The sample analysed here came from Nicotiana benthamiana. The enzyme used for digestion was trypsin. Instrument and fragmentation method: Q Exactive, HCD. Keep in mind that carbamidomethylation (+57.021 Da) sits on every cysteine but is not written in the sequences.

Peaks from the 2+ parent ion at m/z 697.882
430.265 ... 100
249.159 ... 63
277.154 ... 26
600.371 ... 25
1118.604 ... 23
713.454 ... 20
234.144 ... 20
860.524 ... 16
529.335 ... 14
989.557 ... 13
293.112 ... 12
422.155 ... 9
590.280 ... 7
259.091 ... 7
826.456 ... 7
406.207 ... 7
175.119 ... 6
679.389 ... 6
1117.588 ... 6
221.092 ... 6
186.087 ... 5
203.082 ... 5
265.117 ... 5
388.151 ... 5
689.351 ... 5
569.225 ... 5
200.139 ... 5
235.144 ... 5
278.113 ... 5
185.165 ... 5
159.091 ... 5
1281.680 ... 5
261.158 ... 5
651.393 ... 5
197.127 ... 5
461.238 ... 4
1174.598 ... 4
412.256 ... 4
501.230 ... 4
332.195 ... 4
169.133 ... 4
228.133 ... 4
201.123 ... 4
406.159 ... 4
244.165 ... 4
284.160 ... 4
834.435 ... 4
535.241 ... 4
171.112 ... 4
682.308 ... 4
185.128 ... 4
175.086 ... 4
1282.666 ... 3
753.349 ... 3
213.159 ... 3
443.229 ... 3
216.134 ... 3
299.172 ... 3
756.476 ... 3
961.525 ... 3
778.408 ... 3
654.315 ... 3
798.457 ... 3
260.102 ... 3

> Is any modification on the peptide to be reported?
None.

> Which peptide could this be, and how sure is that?
IYEEFLAVPVSK
How sure: 0.99

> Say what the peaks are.
169.13: int VP-CO
171.11: int AV
185.13: int LA
197.13: int VP
216.13: y2-H2O
234.14: y2
249.16: a2
259.09: int EE
261.16: int FL
265.12: int YE-CO
277.15: b2
284.16: int PVS
293.11: int YE
332.20: int FLA
388.15: int EEF-H2O
406.16: int EEF
412.26: y4-H2O
422.16: int YEE
430.27: y4
461.24: int EFLA
529.34: y5
535.24: b4
569.23: int YEEF
600.37: y6
654.32: a5
682.31: b5
713.45: y7
860.52: y8
989.56: y9
1118.60: y10
1281.68: y11

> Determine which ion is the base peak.
The signal at m/z 430.265 corresponds to y4, namely the last 4 residues (PVSK), charge 1+.

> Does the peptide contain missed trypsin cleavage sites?
The peptide contains none.